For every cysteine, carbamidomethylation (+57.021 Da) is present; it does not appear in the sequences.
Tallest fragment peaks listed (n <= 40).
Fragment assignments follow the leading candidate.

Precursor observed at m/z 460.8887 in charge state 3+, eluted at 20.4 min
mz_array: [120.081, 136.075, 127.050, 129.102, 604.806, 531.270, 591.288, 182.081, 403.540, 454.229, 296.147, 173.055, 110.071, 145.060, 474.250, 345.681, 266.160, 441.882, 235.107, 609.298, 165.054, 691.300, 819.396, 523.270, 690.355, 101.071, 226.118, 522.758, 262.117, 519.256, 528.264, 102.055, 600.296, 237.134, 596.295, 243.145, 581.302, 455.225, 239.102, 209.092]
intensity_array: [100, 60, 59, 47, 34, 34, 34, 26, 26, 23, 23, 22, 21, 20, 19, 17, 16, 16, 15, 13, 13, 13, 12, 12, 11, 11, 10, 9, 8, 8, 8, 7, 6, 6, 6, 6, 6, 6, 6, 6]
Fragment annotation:
y1: 182.081
y2: 239.102
y4: 454.229
y5: 591.288
y5^2: 296.147
y6: 690.355
y6^2: 345.681
y7: 819.396
y8^2: 474.250
y9^2: 531.270
y10^2: 604.806
y10^3: 403.540
y11^3: 441.882
b2: 173.055
b6: 691.300
b9^2: 528.264
b11^2: 600.296
y9-NH3^2: 522.758
y10-NH3^2: 596.295
b9-H2O^2: 519.256
a2: 145.060
internal-VH: 237.134
internal-NK: 243.145
internal-FN: 262.117
internal-HK: 266.160
imm E: 102.055
imm H: 110.071
imm F: 120.081
imm Y: 136.075
Best match: GDFNKEVHKSGY (99%)
Modified residues: none
Matched intensity: 75%
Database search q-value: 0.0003
Protein match: Moesin (MSN, P26038)
Protein's organism: Homo sapiens
Observed mass: 1379.644 Da

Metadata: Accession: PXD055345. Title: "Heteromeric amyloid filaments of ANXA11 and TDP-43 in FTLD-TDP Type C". Taxonomy: Homo sapiens. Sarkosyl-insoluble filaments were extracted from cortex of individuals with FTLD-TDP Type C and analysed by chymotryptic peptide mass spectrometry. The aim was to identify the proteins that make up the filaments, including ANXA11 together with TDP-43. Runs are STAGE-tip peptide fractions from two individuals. Conditions of this sample: material: prefrontal cortex, sarkosyl-insoluble filament extract; clinical group: FTLD-TDP type C; extract: sarkosyl-insoluble, chymotrypsin digest; fraction: 1. The proteins were cleaved with chymotrypsin. These are HCD spectra acquired on Q Exactive Plus.